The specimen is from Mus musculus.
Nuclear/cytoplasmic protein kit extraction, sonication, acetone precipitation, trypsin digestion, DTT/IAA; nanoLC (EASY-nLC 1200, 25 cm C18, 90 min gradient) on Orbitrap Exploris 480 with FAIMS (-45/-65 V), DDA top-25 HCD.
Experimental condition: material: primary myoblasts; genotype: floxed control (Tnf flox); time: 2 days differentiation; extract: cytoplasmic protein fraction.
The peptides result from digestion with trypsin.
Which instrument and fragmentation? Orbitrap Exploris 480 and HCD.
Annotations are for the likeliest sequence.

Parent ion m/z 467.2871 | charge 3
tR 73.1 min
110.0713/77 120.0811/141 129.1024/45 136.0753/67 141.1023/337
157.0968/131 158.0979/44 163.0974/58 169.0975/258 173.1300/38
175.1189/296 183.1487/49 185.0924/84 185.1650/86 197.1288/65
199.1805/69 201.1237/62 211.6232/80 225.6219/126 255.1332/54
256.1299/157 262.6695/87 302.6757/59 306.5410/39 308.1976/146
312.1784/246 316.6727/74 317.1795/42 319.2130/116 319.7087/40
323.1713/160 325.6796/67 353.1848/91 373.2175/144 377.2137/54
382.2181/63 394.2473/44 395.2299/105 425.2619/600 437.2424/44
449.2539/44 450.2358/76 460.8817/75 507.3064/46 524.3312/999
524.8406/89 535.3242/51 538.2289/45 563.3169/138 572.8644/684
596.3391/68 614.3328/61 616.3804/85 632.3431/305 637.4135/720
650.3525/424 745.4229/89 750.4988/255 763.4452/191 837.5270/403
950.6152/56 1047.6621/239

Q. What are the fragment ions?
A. y(1) +R 175.1189, y(2) +H 312.1784, y(3) +L 425.2619, y(4) +V 524.3312, y(4)++ 262.6695, y(5) +L 637.4135, y(5)++ 319.2130, y(6) +L 750.4988, y(7) +S 837.5270, y(8) +L 950.6152, y(9) +P 1047.6621, y(10)++ +P 572.8644, y(11)++ +S 616.3804, b(2) +PA 169.0975, b(3) +S 256.1299, b(4) +P 353.1848, b(5) +P 450.2358, b(6) +L 563.3169, b(7) +S 650.3525, y(4)-NH3 507.3064, b(7)-H2O 632.3431, b(8)-H2O 745.4229, a(2) 141.1023, a(6) 535.3242, SP-CO internal 157.0968, LS-CO internal 173.1300, SP internal 185.0924, LS internal 201.1237, PPL internal 308.1976, SPPL internal 395.2299, H immonium 110.0713

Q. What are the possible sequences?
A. PASPPLSLLVLHR, 0.99

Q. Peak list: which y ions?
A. y1, y2, y3, y4, y5, y6, y7, y8, y9, y10 and y11.

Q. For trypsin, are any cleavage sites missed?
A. None.

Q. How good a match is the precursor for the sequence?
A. Since the calculated m/z is 467.2855, the error works out to +3.4 ppm.